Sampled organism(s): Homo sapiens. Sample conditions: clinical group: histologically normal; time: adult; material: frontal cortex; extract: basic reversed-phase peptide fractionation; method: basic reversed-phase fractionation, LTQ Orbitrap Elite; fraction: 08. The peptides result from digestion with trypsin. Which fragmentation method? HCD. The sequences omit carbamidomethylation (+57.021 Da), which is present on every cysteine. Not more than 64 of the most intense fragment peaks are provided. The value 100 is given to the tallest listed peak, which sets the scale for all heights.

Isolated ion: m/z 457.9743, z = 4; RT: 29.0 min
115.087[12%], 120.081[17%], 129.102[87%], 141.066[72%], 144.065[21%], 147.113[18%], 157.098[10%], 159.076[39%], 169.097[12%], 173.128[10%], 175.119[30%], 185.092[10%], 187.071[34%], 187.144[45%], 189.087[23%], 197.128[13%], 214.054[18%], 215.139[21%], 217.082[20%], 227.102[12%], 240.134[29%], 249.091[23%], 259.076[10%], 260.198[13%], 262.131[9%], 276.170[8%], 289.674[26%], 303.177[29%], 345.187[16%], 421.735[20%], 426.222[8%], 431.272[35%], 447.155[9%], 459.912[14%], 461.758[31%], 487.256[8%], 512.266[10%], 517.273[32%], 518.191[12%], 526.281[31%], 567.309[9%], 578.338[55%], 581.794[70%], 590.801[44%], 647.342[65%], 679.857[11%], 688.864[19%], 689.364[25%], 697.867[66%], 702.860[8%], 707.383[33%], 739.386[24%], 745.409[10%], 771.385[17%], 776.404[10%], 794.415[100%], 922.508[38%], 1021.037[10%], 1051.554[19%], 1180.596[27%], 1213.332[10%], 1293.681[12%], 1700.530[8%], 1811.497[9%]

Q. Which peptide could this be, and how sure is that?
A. ADTM(+15.99)TLEEKSEFKQR (confidence 0.99)

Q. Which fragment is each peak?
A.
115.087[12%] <?>, 120.081[17%] <immonium F>, 129.102[87%] <?>, 141.066[72%] <?>, 144.065[21%] <?>, 147.113[18%] <?>, 157.098[10%] <?>, 159.076[39%] <a2>, 169.097[12%] <?>, 173.128[10%] <?>, 175.119[30%] <y1>, 185.092[10%] <?>, 187.071[34%] <b2>, 187.144[45%] <internal TL-28>, 189.087[23%] <internal DT-28>, 197.128[13%] <internal TL-18>, 214.054[18%] <?>, 215.139[21%] <internal TL>, 217.082[20%] <internal DT>, 227.102[12%] <?>, 240.134[29%] <?>, 249.091[23%] <internal TM(+15.99)>, 259.076[10%] <?>, 260.198[13%] <?>, 262.131[9%] <?>, 276.170[8%] <internal FK>, 289.674[26%] <y4^2+>, 303.177[29%] <y2>, 345.187[16%] <y5-18^2+>, 421.735[20%] <?>, 426.222[8%] <?>, 431.272[35%] <y3>, 447.155[9%] <?>, 459.912[14%] <?>, 461.758[31%] <y7^2+>, 487.256[8%] <?>, 512.266[10%] <?>, 517.273[32%] <y8-18^2+>, 518.191[12%] <b5-18>, 526.281[31%] <y8^2+>, 567.309[9%] <?>, 578.338[55%] <y4>, 581.794[70%] <y9-18^2+>, 590.801[44%] <y9^2+>, 647.342[65%] <y10^2+>, 679.857[11%] <?>, 688.864[19%] <y11-18^2+>, 689.364[25%] <y11-18^2+ isotope>, 697.867[66%] <y11^2+>, 702.860[8%] <?>, 707.383[33%] <y5>, 739.386[24%] <y12-64^2+>, 745.409[10%] <?>, 771.385[17%] <y12^2+>, 776.404[10%] <y6-18>, 794.415[100%] <y6>, 922.508[38%] <y7>, 1021.037[10%] <?>, 1051.554[19%] <y8>, 1180.596[27%] <y9>, 1213.332[10%] <?>, 1293.681[12%] <y10>, 1700.530[8%] <?>, 1811.497[9%] <?>